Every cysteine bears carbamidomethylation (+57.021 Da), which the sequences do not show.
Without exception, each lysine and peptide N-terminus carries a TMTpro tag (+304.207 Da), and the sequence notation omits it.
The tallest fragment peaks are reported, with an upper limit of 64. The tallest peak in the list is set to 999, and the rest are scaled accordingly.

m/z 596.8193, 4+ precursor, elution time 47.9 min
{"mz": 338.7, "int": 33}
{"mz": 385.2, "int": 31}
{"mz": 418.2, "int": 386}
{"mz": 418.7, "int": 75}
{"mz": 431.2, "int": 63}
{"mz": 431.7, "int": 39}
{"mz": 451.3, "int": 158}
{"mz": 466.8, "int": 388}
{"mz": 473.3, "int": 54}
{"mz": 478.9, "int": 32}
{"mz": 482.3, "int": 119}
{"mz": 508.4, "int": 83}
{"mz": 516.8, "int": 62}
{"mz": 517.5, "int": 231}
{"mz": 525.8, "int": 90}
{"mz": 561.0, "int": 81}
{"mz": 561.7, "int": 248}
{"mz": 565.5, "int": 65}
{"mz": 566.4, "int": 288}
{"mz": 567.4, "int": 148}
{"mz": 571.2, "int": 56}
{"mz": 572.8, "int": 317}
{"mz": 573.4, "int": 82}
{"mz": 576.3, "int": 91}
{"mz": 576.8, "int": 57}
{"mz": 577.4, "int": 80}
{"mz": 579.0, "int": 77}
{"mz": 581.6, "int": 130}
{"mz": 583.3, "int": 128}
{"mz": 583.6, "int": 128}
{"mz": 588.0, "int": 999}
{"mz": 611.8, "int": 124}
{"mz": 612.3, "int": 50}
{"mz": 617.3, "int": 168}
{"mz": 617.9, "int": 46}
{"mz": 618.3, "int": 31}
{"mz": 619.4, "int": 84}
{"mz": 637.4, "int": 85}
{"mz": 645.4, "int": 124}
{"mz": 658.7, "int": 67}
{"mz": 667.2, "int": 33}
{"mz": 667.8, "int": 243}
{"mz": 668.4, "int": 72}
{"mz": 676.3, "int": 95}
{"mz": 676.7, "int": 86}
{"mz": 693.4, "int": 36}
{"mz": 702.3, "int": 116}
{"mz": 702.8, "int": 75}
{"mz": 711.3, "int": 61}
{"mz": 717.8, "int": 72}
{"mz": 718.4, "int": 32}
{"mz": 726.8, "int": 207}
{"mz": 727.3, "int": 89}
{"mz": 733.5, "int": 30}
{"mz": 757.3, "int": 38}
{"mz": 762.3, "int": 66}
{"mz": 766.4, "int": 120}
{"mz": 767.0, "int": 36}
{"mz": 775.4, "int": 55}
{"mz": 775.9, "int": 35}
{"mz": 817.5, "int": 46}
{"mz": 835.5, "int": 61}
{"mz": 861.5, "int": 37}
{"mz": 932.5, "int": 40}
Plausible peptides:
- AGSVGGQATEATSQPTADK (firm, 99%)
Formula: C87[13C]14H168N24[15N]4O37
Precursor mass error: +0.2 ppm
Explained intensity: 45%
Observed mass: 2383.248 Da
Stretches of unproven order: A1-V4, P15-T16
Marked peaks: 418.2 is y5^2; 451.3 is y1; 466.8 is b8^2; 482.3 is y6^2; 508.4 is b9-H2O^2; 517.5 is b9^2; 525.8 is y7^2; 566.4 is y2; 572.8 is b10-H2O^2; 576.3 is y8^2; 611.8 is y9^2; 617.3 is b11^2; 619.4 is b4; 637.4 is y3; 676.7 is y10^2; 702.3 is b13-H2O^2; 726.8 is y11^2; 733.5 is b6; 766.4 is b14-H2O^2; 835.5 is y5; 861.5 is b7; 932.5 is b8

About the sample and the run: Organism of origin: Streptomyces formicae. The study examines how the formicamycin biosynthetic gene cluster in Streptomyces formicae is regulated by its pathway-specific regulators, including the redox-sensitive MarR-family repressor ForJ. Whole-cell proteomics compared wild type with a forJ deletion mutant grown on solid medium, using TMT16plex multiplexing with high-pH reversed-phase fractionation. Sample conditions: material: whole-cell biomass; medium: SFM agar; time: 5 days growth. Enzymatic digestion was performed using trypsin. Peptides were fragmented with CID and the spectra were recorded on Orbitrap Eclipse. The fragment scans are low resolution (about ±0.5 m/z).